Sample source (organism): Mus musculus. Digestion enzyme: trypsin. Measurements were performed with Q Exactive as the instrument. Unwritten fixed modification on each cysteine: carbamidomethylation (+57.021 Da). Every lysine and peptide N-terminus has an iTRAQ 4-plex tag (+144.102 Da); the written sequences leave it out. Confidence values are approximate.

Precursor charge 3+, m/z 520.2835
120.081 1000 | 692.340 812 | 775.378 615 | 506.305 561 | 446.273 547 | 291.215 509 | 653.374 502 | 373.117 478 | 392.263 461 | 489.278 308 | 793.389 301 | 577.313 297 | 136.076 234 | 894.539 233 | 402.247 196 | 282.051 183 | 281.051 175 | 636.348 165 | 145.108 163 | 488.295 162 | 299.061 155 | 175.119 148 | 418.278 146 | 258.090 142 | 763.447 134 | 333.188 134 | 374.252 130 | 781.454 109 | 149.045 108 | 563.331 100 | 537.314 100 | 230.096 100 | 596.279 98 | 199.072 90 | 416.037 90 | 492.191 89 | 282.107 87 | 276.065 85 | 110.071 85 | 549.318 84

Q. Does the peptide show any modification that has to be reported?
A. No, nothing to report.

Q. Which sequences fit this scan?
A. STLMDTLFNTK
Match confidence: high, 99%
Competing matches: none close

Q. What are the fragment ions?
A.
imm. F	120.08
whole tag	145.11
y1	291.22
b2	333.19
y2-18	374.25
y2	392.26
a3	418.28
b3	446.27
y3-18	488.30
y3-17	489.28
y3	506.31
a4	549.32
b4	577.31
y4-17	636.35
y4	653.37
b5	692.34
b6-18	775.38
b6	793.39

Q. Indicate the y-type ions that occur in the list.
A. y1, y2, y3 and y4.

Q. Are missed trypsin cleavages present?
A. None were missed.

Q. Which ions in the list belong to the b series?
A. b2, b3, b4, b5 and b6.